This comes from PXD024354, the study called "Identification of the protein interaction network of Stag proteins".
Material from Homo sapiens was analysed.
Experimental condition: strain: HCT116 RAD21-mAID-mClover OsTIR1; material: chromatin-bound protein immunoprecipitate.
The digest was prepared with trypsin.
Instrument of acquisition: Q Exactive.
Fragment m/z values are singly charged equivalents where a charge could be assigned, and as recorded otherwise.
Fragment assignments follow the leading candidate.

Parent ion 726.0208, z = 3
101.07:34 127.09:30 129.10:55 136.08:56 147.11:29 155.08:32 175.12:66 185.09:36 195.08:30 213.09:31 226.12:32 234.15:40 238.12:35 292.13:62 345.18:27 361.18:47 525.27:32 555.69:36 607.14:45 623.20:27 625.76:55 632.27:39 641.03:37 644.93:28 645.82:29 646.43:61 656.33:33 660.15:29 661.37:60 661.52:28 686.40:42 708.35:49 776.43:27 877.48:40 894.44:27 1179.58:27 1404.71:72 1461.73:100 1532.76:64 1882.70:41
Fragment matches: 101.07 immonium Q, 175.12 y1, 213.09 b2-18, 226.12 internal-AGP, 361.18 y3, 645.82 y12-17(2+), 776.43 y7, 877.48 y8, 894.44 y18(2+), 1179.58 y11, 1404.71 y13, 1461.73 y14, 1532.76 y15
Rank 1: ETTGPGTAGPQSNTTSSLKGER
ID confidence: 0.90
Modifications: none
Molecular formula: C87H146N28O37
Theoretical neutral mass: 2175.0404 Da
Precursor error: +0.1 ppm
Explained intensity: 36%
Backbone bonds with an ion: 9 of 21
Measured neutral mass: 2175.041 Da